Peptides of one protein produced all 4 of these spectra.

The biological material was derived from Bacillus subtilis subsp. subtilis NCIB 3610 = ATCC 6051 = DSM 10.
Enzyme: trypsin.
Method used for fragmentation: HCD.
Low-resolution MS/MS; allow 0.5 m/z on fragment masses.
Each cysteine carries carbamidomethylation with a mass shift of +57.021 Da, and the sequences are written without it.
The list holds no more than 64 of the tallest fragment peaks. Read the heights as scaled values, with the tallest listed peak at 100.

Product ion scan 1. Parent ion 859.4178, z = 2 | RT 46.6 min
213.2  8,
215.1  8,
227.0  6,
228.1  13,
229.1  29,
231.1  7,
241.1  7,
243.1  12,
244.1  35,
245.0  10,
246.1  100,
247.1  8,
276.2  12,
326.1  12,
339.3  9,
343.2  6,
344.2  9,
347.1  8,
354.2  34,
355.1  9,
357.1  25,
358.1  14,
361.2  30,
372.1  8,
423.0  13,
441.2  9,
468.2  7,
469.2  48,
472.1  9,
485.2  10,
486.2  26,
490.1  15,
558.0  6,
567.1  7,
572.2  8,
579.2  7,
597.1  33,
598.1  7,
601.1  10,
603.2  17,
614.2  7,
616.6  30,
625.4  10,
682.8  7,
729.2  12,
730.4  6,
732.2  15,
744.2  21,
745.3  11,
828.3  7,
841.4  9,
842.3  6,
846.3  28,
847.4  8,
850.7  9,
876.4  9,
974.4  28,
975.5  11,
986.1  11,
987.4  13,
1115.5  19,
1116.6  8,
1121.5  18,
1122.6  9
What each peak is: {"y2 +VK": 246.1, "y3 +D": 361.2, "y4 +E": 490.1, "y5 +L": 603.2, "y6 +E": 732.2, "y7 +N": 846.3, "y8 +K": 974.4, "y9 +F": 1121.5, "y10^2 +Q": 625.4, "y11^2 +D": 682.8, "b2 +[Gln->pyro-Glu]-QE": 241.1, "b3 +L": 354.2, "b4 +D": 469.2, "b5 +Q": 597.1, "b6 +F": 744.2, "b9 +KNE": 1115.5, "y2-H2O": 228.1, "y2-NH3": 229.1, "y3-H2O": 343.2, "y3-NH3": 344.2, "y4-H2O": 472.1, "y7-H2O": 828.3, "b5-H2O": 579.2, "a2": 213.2, "a3": 326.1, "a4": 441.2, "b3 M+1": 355.1, "b5 M+1": 598.1, "b6 M+1": 745.3, "y7 M+1": 847.4, "y8 M+1": 975.5, "b9 M+1": 1116.6, "y9 M+1": 1122.6}
Peptide candidates:
  [Gln->pyro-Glu]-QELDQFKNELEDVK, confident

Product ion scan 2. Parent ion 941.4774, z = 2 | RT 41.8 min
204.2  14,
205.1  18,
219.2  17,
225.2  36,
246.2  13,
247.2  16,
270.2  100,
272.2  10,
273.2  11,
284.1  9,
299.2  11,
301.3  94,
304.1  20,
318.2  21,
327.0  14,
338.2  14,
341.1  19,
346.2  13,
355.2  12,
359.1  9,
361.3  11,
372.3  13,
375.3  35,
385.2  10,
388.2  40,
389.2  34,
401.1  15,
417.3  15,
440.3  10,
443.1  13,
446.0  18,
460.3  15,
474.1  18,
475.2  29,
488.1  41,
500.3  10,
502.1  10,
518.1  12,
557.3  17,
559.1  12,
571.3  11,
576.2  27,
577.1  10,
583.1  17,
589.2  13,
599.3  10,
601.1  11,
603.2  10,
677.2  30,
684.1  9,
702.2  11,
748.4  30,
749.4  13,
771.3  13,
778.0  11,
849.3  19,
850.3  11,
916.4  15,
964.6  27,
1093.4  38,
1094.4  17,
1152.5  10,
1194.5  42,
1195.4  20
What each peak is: {"y2 +GK": 204.2, "y3 +P": 301.3, "y4 +S": 388.2, "y5 +S": 475.2, "y6 +T": 576.2, "y7 +T": 677.2, "y8 +A": 748.4, "y9 +T": 849.3, "y10 +D": 964.6, "y11 +E": 1093.4, "y12 +T": 1194.5, "b3 +VAV": 270.2, "b4 +F": 417.3, "b5 +G": 474.1, "y3-NH3": 284.1, "b8-H2O": 771.3, "y6 M+1": 577.1, "y8 M+1": 749.4, "y9 M+1": 850.3, "y11 M+1": 1094.4, "y12 M+1": 1195.4}
Peptide candidates:
  VAVFGLTTEDTATTSSPGK, confident

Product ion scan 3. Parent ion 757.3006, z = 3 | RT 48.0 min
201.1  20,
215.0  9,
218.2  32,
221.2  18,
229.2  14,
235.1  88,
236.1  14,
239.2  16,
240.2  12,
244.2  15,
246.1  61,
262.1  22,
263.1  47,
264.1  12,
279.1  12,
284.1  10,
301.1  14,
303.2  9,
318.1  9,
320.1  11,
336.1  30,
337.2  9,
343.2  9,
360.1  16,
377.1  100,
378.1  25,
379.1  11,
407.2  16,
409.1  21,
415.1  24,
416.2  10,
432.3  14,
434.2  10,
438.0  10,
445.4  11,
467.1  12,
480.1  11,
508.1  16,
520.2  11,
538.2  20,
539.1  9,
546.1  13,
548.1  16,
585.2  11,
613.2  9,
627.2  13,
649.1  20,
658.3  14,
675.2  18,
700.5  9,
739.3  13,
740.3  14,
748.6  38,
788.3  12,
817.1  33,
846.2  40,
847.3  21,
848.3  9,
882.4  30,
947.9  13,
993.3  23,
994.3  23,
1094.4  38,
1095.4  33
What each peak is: {"y2 +DK": 262.1, "y3 +F": 409.1, "y4 +E": 538.2, "y5 +H": 675.2, "y7 +GN": 846.2, "y8 +F": 993.3, "y9 +T": 1094.4, "y10^2 +M": 613.2, "y11^2 +A": 649.1, "y13^2 +YD": 788.3, "b2 +MM": 263.1, "b3 +N": 377.1, "b4 +M": 508.1, "y4-H2O": 520.2, "a2": 235.1, "a4": 480.1, "b3 M+1": 378.1, "y4 M+1": 539.1, "y7 M+1": 847.3, "y9 M+1": 1095.4}
Peptide candidates:
  MMNMMGYDAMTFGNHEFDK, confident

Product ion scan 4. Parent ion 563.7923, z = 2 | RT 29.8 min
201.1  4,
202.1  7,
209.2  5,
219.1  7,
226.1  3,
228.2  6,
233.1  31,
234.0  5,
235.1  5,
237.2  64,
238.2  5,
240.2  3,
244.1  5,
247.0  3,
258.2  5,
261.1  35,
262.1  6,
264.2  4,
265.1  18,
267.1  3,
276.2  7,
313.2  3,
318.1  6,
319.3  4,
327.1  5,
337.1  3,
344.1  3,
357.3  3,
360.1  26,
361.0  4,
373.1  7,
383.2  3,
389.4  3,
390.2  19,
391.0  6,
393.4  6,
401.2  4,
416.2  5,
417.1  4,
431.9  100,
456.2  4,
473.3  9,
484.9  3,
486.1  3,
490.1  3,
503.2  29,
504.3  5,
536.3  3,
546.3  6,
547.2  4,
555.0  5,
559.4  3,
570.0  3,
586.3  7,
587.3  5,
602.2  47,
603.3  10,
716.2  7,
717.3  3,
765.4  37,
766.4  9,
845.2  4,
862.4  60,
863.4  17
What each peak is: {"y2 +EK": 276.2, "y3 +N": 390.2, "y4 +I": 503.2, "y5 +V": 602.2, "y6 +Y": 765.4, "y7 +P": 862.4, "y7^2": 431.9, "b2 +YT": 265.1, "y2-H2O": 258.2, "y3-NH3": 373.1, "y8-H2O^2": 473.3, "b2-H2O": 247.0, "b3-H2O": 344.1, "a2": 237.2, "y3 M+1": 391.0, "y4 M+1": 504.3, "y5 M+1": 603.3, "y6 M+1": 766.4, "y7 M+1": 863.4}
Peptide candidates:
  YTPYVINEK, confident

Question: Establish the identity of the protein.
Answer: Trifunctional nucleotide phosphoesterase protein YfkN (yfkN, O34313).

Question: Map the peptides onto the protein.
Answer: YTPYVINEK (176-184), MMNMMGYDAMTFGNHEFDK (727-745), VAVFGLTTEDTATTSSPGK (822-840), QELDQFKNELEDVK (961-974).

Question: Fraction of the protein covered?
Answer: The peptides cover 61 of the 1462 residues, i.e. 4%.